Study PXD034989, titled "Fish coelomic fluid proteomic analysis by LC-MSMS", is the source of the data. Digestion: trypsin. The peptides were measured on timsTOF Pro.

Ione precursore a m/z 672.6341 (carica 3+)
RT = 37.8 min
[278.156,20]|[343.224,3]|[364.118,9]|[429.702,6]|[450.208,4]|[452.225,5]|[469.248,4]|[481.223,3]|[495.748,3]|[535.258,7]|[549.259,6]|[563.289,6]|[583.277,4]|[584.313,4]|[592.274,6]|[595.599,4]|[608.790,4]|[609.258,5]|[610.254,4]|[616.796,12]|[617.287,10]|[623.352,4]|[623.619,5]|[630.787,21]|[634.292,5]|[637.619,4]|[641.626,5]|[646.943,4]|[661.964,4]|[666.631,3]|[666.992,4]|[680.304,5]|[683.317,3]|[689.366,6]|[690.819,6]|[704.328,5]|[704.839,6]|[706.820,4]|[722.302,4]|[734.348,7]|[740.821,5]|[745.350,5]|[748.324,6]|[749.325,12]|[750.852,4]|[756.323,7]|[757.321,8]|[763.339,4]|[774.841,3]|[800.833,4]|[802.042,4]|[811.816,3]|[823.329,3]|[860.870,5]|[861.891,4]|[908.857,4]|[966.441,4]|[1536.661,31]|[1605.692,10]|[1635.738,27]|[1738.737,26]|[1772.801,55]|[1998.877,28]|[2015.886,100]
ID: DQHVSRPNYYFSEDMK
Match probability: 0.90
PTMs: none
Molecular formula: C88H126N24O29S
Precursor error: -1.9 ppm
From protein: Complement factor H like 4 isoform X1 (cfhl4, A0A9R0ANA8)
Stretches of unproven order: S5-Y9, S12-D14, M15-K16
Annotation: 2015.886: precursor, 1772.801: y14, 1536.661: y12, 1635.738: y13, 1738.737: b14, 630.787: b10²⁺, 278.156: y2, 1605.692: b13-H2O, 364.118: b3-NH3, 756.323: y6, 549.259: b9²⁺, 634.292: y15³⁺, 704.328: b11²⁺, 452.225: internal QHVS, 609.258: y5, 860.870: b14-H2O²⁺, 666.631: precursor-H2O³⁺